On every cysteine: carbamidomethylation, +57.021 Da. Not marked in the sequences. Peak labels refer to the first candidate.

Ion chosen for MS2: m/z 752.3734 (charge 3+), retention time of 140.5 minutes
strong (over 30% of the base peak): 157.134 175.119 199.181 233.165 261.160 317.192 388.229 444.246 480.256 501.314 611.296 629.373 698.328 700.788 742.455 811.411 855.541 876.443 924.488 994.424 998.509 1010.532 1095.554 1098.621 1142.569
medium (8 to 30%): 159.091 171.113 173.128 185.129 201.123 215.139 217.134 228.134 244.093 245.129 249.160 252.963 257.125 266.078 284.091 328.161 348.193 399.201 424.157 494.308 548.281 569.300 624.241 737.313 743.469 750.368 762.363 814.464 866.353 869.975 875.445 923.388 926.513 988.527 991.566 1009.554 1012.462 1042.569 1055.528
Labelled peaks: y1 +R at 175.12, y3 +AA at 317.19, y4 +A at 388.23, y5 +L at 501.31, y6 +Q at 629.37, y7 +L at 742.46, y8 +L at 855.54, y10 +NE at 1098.62, b3 +(+43.01)-DHQ at 424.16, b5 +AE at 624.24, b6 +L at 737.31, b7 +E at 866.35, b8 +G at 923.39, b9 +A at 994.42, b12^2 +YNE at 700.79
Best match: (+43.01)-DHQAELEGAYNELLQLAAAR
Reliability: low, 60%
Alternative assignments: none

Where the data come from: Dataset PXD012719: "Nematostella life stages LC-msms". The sample under study is from Nematostella vectensis. Protein digestion was performed with trypsin. Acquisition details: instrument Q Exactive, fragmentation HCD.